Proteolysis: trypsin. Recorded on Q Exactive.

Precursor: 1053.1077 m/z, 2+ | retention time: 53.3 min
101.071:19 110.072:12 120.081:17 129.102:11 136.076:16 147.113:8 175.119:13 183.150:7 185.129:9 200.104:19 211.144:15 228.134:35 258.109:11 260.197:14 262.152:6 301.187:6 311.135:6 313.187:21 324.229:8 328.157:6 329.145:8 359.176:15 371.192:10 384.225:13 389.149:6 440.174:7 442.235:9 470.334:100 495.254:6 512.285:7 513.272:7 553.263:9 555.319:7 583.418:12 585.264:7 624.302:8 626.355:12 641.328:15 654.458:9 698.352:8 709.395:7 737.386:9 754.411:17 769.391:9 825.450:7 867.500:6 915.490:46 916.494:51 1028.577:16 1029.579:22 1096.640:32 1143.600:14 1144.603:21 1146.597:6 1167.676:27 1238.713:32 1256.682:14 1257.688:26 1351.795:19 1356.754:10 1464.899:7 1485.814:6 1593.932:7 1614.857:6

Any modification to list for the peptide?
None to report.

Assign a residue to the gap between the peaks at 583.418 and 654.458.
They sit 71.040 apart, and that matches alanine (A) (residue mass 71.037).

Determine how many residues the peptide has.
21 amino acid residues.

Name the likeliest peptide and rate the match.
LAQAQELLAAGNAAEALPLLK
Chance of being right: 0.99

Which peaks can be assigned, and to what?
* 470.334 = y4
* 1096.640 = y11
* 1238.713 = y13
* 1167.676 = y12
* 313.187 = b3
* 200.104 = int. AAG
* 1351.795 = y14
* 101.071 = immonium Q
* 754.411 = b7
* 641.328 = b6
* 260.197 = y2
* 384.225 = b4
* 583.418 = y5
* 129.102 = y1-H2O
* 371.192 = int. QEL
* 654.458 = y6
* 185.129 = b2
* 737.386 = b7-NH3
* 324.229 = int. LPL
* 147.113 = y1
* 624.302 = b6-NH3
* 329.145 = int. AQE
* 1593.932 = y16
* 512.285 = b5
* 495.254 = b5-NH3
* 311.135 = int. AQE-H2O
* 867.500 = b8
Likely interfering peptide: INMMEQVLDIPSQEVISR (2+), giving y1 175.119, b2 228.134, y2 262.152, b3 359.176, y8 915.490, y9 1028.577, y10 1143.600, y11 1256.682